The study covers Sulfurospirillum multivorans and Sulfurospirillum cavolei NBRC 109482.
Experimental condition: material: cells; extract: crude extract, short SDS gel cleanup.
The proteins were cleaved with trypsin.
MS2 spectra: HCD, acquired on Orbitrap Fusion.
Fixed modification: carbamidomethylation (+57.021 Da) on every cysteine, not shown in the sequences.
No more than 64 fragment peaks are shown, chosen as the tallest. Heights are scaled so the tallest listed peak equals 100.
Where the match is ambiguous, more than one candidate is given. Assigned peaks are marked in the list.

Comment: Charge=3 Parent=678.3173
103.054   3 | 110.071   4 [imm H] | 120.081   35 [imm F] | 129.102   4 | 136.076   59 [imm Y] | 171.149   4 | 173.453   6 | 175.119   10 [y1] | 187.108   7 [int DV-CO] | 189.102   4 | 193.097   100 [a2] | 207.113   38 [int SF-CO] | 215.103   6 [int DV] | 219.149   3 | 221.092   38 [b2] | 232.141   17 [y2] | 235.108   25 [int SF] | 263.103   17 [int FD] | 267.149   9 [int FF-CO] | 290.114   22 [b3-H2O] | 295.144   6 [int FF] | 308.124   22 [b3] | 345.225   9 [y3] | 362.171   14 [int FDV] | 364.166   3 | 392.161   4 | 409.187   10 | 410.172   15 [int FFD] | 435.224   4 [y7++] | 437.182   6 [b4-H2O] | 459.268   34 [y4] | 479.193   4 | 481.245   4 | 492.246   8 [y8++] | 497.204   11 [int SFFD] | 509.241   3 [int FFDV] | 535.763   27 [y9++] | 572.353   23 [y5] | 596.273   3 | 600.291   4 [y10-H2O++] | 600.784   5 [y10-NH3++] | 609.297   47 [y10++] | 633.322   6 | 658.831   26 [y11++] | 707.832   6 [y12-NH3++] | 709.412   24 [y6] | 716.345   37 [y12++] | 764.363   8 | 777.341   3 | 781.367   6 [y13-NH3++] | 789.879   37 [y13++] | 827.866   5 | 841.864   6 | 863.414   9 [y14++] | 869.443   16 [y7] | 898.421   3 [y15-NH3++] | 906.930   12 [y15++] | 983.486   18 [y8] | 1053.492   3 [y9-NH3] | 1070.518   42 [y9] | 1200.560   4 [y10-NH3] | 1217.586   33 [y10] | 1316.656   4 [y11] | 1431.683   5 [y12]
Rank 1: GYSFFDVFSNCHINLGR (99%)
Mods: only the fixed ones
Share of listed intensity explained: 92%
Bonds covered: 15 of 16
Observed mass: 2031.930 Da